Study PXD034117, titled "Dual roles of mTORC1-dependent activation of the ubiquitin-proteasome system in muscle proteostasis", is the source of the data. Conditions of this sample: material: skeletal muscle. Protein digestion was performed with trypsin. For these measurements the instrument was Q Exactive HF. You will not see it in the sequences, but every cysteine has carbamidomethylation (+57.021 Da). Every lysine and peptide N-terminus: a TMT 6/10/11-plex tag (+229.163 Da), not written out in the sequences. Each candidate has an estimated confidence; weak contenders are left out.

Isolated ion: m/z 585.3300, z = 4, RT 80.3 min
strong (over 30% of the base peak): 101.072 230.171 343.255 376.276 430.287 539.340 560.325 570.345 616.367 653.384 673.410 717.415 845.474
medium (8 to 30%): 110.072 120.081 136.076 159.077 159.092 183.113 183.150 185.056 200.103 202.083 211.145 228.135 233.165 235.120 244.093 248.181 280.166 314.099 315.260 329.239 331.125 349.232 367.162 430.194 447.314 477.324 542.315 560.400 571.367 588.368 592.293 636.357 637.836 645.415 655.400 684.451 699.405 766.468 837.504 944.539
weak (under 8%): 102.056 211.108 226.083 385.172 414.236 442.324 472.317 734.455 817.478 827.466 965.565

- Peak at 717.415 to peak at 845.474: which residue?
  The residue mass of glutamine (Q) is 128.059, which matches the gap of 128.059.

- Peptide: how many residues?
  Number of residues: 16.

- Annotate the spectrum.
  376.28 = y1 +K, 539.34 = y2 +Y, 653.38 = y3 +N, 766.47 = y4 +L, 837.50 = y5 +A, 965.57 = y6 +Q, 343.26 = b1 +L, 430.29 = b2 +S, 616.37 = b3 +W, 717.42 = b4 +T, 845.47 = b5 +Q, 944.54 = b6 +V, 636.36 = y3-NH3, 699.41 = b4-H2O, 827.47 = b5-H2O, 315.26 = a1, 588.37 = a3, 817.48 = a5, 200.10 = int QA, 202.08 = int SN, 226.08 = int NE-H2O, 228.14 = int QV, 244.09 = int NE, 331.13 = int SNE, 430.19 = int VSNE, 101.07 = imm(Q), 102.06 = imm(E), 136.08 = imm(Y), 159.09 = imm(W), 230.17 = cleaved tag

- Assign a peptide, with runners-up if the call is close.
  LSWTQVSNEVQALNYK (very high)

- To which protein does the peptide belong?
  Titin (Ttn, A2ASS6), residues 26636 to 26651.

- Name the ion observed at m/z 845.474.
  It is b5 at m/z 845.474: the first 5 residues (LSWTQ), charge 1+.